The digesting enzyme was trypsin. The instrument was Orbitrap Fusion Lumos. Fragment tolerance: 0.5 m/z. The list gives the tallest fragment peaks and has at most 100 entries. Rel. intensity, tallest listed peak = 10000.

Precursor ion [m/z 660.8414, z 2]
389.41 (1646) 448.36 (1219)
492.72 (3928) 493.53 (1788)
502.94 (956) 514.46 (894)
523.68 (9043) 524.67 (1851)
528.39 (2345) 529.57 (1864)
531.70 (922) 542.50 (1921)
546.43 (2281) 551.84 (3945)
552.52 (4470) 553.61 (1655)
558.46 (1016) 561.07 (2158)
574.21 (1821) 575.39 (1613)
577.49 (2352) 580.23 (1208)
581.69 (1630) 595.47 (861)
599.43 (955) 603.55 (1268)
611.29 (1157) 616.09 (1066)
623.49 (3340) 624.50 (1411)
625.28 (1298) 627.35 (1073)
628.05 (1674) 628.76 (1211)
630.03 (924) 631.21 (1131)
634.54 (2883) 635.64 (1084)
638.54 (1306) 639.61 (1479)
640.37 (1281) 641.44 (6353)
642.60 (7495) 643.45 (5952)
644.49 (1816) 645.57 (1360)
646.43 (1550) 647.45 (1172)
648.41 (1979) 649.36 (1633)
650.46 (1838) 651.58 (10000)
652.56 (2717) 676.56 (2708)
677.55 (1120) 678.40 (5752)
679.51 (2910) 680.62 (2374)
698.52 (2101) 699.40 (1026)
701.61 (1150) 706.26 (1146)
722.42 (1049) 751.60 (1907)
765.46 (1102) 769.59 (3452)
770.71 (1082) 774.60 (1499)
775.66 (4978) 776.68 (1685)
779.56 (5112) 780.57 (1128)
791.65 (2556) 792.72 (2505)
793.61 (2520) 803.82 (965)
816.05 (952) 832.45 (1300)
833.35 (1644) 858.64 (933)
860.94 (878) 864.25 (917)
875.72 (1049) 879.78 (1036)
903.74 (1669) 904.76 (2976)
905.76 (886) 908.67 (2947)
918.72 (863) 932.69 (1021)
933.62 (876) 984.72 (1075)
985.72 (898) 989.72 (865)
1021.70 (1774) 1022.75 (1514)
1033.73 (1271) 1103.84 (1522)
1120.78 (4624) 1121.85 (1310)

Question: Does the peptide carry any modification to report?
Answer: No, there is none to report.

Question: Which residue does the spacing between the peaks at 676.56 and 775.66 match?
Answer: The residue matching the gap of 99.10 is valine (V), residue mass 99.07.

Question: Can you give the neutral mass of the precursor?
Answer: (m/z − 1.00728) × 2 = 1319.668 Da.

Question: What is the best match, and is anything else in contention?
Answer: LSSEEVVEMVAK 99%

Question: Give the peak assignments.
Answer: 448.36 [y4] | 577.49 [y5] | 676.56 [y6] | 775.66 [y7] | 904.76 [y8] | 1033.73 [y9] | 1120.78 [y10] | 546.43 [b5] | 528.39 [b5-H2O] | 389.41 [a4] | 677.55 [y6 13C] | 776.68 [y7 13C] | 905.76 [y8 13C] | 1121.85 [y10 13C]

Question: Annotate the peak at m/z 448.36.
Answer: m/z: 448.36 | Ion: y4 | Description: the last 4 residues (MVAK), charge 1+